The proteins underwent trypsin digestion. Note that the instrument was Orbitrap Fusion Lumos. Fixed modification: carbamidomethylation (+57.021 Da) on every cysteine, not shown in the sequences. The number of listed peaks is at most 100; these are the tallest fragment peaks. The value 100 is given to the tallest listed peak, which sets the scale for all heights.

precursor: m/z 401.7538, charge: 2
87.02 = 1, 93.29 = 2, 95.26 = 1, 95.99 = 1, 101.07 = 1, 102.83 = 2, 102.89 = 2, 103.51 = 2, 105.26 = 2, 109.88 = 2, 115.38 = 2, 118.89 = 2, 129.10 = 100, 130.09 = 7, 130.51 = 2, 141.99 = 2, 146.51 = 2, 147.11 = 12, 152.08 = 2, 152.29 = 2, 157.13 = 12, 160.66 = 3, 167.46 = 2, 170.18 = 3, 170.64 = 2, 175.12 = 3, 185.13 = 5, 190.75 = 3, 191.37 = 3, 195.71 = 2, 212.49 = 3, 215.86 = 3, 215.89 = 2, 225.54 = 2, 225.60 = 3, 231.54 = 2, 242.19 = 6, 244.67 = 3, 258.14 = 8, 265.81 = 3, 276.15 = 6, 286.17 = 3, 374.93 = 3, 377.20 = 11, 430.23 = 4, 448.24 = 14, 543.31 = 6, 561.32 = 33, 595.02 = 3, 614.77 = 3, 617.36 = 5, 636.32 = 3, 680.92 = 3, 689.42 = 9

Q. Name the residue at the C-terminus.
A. K (lysine).

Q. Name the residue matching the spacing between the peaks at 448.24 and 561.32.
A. The gap equals 113.08 and corresponds to leucine or isoleucine (L/I), which has a residue mass of 113.08.

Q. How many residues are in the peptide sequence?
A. A total of 7 residues.

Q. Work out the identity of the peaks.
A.
147.11	y1 +K
276.15	y2 +E
377.20	y3 +T
448.24	y4 +A
561.32	y5 +L
689.42	y6 +K
242.19	b2 +LK
129.10	y1-H2O
130.09	y1-NH3
258.14	y2-H2O
430.23	y4-H2O
543.31	y5-H2O
286.17	int LAT

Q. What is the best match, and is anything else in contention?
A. LKLATEK
Reliability: 0.99
Lower-ranked matches: none in contention

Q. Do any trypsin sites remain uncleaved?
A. Cleavage did not occur after K2; the total is 1.

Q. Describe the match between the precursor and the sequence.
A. The calculated m/z comes out at 401.7553, for an error of -3.7 ppm.

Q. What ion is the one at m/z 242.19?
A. The ion b2 accounts for m/z 242.19: the first 2 residues (LK), charge 1+.